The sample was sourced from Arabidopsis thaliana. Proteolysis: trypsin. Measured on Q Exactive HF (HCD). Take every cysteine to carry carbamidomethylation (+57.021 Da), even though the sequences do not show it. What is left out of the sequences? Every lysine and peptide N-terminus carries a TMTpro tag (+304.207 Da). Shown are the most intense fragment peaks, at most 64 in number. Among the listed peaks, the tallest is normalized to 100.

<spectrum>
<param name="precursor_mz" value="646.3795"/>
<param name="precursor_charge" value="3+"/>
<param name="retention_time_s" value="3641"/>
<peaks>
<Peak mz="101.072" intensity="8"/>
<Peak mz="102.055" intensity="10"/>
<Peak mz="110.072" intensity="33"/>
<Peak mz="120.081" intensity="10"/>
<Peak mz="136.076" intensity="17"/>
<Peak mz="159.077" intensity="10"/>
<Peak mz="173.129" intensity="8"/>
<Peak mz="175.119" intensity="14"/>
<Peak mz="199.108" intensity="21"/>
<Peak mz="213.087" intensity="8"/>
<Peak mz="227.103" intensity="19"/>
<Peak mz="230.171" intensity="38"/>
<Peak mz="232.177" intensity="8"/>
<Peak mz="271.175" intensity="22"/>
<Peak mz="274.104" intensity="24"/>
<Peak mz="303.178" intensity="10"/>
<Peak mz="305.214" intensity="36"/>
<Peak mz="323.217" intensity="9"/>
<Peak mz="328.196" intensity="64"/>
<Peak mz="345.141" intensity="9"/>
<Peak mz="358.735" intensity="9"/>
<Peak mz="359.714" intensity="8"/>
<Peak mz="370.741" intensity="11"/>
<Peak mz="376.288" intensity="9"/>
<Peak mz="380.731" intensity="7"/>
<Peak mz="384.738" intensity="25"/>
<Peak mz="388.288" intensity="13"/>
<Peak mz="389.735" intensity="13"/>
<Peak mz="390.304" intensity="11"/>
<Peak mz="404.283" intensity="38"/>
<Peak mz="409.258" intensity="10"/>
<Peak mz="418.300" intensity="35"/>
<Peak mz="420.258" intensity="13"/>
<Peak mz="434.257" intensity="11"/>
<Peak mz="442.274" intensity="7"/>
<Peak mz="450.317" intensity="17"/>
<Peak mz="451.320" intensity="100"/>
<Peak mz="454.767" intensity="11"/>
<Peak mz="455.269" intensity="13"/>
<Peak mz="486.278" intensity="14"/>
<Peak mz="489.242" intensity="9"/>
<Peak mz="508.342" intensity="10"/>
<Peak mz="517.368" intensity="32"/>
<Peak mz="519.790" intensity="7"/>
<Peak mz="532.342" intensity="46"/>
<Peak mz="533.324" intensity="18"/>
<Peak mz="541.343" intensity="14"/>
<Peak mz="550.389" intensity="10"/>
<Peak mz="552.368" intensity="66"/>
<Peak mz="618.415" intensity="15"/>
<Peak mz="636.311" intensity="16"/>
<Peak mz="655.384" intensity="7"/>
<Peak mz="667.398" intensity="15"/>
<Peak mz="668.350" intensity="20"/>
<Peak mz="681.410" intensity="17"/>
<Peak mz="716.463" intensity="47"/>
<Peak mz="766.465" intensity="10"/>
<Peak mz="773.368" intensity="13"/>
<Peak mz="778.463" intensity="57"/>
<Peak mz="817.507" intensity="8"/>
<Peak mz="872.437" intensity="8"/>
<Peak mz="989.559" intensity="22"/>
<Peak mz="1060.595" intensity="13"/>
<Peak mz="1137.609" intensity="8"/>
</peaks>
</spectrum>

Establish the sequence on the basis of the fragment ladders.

Precursor m/z 646.3795, charge 3+, neutral mass 1936.117 Da.

From a start of water plus a proton (19.018), the y ions read from the C-terminal end:
y1 451.320: +432.302 = K(+304.21)
y2 552.368: +101.048 = T
y3 681.410: +129.042 = E
y4 778.463: +97.053 = P
Delta (MH+ - last y): 1158.66 = a stretch that the mass alone does not identify

b series, reading in from the N-terminus, initial value a proton (1.007):
b1 418.300: +417.293 = L/I with the terminal +304.21
b2 532.342: +114.042 = N
b4 716.463: +184.121 = a gap that fits A + L/I (order open)
b5 817.507: +101.044 = T
b7 989.559: +172.052 = a gap that fits D + G (order open)
b8 1060.595: +71.036 = A

b 1060.595 plus y 778.463 differs from the neutral mass plus two protons by 99.07 = V

From these steps alone: LN[184.121 Da]T[172.052 Da]AVPETK. Mass does not tell L from I, so L stands for either.

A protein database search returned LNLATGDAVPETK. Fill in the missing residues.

The gap of 184.121 is LA, calculated 184.121.
The gap of 172.052 is GD, calculated 172.048.
The peptide's calculated mass is 1936.113 Da.

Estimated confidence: confident, 99%
Fragment annotation: 102.055 is imm E | 274.104 is internal TGD | 305.214 is cleaved tag | 345.141 is internal ATGD | 380.731 is y4-H2O(2+) | 389.735 is y4(2+) | 390.304 is a1 | 418.300 is b1 | 451.320 is y1 | 532.342 is b2 | 552.368 is y2 | 681.410 is y3 | 716.463 is b4 | 778.463 is y4 | 817.507 is b5 | 989.559 is b7 | 1060.595 is b8